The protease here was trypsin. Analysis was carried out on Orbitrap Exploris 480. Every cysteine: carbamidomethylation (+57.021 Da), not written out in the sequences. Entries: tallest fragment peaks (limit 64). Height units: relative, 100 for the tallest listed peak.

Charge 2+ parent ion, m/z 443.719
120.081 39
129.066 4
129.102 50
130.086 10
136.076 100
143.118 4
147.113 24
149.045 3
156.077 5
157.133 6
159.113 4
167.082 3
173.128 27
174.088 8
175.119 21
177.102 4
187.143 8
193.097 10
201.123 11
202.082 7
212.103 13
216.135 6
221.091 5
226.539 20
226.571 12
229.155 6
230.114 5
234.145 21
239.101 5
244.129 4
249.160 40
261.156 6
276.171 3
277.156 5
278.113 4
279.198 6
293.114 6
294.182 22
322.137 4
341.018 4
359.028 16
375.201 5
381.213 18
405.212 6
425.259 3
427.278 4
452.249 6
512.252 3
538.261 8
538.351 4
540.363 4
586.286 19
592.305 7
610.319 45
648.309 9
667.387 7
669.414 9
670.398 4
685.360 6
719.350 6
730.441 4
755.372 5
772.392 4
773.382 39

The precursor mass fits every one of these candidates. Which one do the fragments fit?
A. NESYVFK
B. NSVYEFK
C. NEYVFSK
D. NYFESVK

The answer is B. Matching the b and y ions to the spectrum gives 3 for A, 6 for B, 4 for C and 3 for D.

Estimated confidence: 0.98
Peak identities:
120.081	immonium F
129.102	y1-H2O
130.086	y1-NH3
136.076	immonium Y
147.113	y1
174.088	a2
202.082	b2
276.171	y2-H2O
277.156	y2-NH3
294.182	y2
405.212	y3-H2O
586.286	y4
685.360	y5
772.392	y6